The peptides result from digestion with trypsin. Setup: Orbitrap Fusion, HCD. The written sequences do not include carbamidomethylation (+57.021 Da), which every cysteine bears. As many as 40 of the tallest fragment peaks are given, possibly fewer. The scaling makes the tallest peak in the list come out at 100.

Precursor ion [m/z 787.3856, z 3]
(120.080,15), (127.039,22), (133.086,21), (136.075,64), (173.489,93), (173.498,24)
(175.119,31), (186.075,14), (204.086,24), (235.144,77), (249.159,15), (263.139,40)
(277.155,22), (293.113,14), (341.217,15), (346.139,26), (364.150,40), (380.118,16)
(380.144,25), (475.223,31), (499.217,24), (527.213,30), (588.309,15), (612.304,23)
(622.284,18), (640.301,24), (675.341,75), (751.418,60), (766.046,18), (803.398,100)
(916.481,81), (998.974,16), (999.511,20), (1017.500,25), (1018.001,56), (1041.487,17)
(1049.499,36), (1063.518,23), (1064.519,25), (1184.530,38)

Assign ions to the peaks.
y7 (803.398), y8 (916.481), a2 (235.144), y6 (675.341), imm Y (136.075), y18-CH4SO++ iso1 (1018.001), b2 (263.139), b10 (1184.530), y18++ (1049.499), y4 (475.223), y1 (175.119), y9 iso1 (1064.519), y18-CH4SO++ (1017.500), b11-H2O++ (640.301), y9 (1063.518), parent-CH4SO+++ (766.046), y17++ (998.974), y5 (588.309)

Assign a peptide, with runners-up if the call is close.
VYTTYRDGNNLM[Oxidation]IQSLNADR, 0.99